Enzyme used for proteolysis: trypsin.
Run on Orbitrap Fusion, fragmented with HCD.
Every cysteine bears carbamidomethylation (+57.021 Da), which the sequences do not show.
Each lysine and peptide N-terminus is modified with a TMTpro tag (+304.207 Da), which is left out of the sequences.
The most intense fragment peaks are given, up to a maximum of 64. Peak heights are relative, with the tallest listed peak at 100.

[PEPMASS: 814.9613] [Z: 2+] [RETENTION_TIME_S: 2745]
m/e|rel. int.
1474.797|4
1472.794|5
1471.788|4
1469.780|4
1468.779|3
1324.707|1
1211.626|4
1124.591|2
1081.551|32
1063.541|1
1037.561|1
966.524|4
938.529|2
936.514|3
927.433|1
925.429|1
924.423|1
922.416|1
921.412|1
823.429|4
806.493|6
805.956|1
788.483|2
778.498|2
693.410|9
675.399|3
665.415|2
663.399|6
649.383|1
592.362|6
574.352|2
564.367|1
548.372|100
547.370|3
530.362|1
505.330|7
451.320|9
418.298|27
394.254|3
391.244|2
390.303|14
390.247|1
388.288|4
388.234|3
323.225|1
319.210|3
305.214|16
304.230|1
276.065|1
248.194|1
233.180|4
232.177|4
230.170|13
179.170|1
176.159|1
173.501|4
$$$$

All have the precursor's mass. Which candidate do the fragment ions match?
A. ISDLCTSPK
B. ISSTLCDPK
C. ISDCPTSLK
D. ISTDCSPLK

Candidate B. Matched ions (b and y): 7 for A, 15 for B, 5 for C and 5 for D.

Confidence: secure
Peak identities: int(CD) 276.065; intact tag 305.214; a(1) 390.303; b(1) 418.298; y(1) 451.320; b(2) 505.330; y(2)-H2O 530.362; y(2) 548.372; a(3) 564.367; b(3)-H2O 574.352; b(3) 592.362; y(3) 663.399; a(4) 665.415; b(4)-H2O 675.399; b(4) 693.410; a(5) 778.498; b(5)-H2O 788.483; precursor-H2O²⁺ 805.956; b(5) 806.493; y(4) 823.429; y(5) 936.514; a(6) 938.529; b(6) 966.524; y(6) 1037.561; b(7)-H2O 1063.541; b(7) 1081.551; y(7) 1124.591; y(8) 1211.626